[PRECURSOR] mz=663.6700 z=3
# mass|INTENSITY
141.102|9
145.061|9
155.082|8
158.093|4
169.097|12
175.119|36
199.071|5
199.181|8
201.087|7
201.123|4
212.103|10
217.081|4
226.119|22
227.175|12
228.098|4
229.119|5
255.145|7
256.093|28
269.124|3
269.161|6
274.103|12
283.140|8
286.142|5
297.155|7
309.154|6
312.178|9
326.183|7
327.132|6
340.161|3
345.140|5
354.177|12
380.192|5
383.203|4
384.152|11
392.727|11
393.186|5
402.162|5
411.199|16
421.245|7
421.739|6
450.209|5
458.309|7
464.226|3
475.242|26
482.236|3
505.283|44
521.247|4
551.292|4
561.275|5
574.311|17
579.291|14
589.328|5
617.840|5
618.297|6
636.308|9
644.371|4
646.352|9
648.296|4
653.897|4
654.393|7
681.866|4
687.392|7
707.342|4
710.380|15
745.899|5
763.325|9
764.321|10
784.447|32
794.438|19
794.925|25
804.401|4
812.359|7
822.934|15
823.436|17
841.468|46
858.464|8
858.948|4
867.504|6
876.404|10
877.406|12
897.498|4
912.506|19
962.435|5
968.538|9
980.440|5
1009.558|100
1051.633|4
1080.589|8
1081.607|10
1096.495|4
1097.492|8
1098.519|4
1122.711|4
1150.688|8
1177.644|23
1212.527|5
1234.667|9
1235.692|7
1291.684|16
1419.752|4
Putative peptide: GSEAGPAGAGGPAPAGPLVYHR (near certain)
Modified residues: none | Molecular formula: C87H133N27O27 | Calculated monoisotopic mass: 1987.9864 Da | Precursor error: +0.9 ppm | Cleavages seen: 20 of 21 | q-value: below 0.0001 | Protein: Branched-chain amino acid aminotransferase (FRAAL4661, Q0RGT3) | Position in protein: 2-23 | Residues the ladder does not order: G1-S2
Annotated peaks: 1009.558: y_9; 841.468: y_7; 505.283: y_9++; 175.119: y_1; 784.447: y_6; 256.093: b_3-H2O; 475.242: y_3; 1177.644: y_11; 226.119: int(AGP); 912.506: y_8; 823.436: y_18++ iso1; 574.311: y_4; 1291.684: y_13; 411.199: int(PAGAGG); 710.380: y_15++; 822.934: y_18++; 354.177: int(PAGAG); 169.097: int(PA); 274.103: b_3; 384.152: b_5-H2O; 392.727: y_6++; 212.103: int(GGP); 141.102: int(PA-CO); 1234.667: y_12; 145.061: b_2; 312.178: y_2; 646.352: y_13++; 155.082: int(GP); 283.140: int(GPAG); 1080.589: y_10; 858.464: y_19++; 201.087: int(EA); 421.245: y_7++; 297.155: int(AGPA); 812.359: b_11; 687.392: y_5; 327.132: b_4-H2O; 199.071: int(SE-H2O); 345.140: b_4; 617.840: y_12++; 745.899: y_16++; 589.328: y_11++; 962.435: b_13-H2O; 402.162: b_5; 980.440: b_13; 1419.752: y_15; 681.866: y_14++; 217.081: int(SE); 158.093: y_1-NH3
Likely interfering peptide: ILIANRGEIAVR, charge 2, m/z 662.91; its peaks: 227.175: b_2; 458.309: y_4; 644.371: y_6; 867.504: b_8; 1051.633: b_10; 1150.688: b_11

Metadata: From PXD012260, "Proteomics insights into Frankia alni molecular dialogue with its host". This sample is of Frankia alni ACN14a origin. Sample details: strain: ACN14a. Cleaved with trypsin. Instrument used: Q Exactive.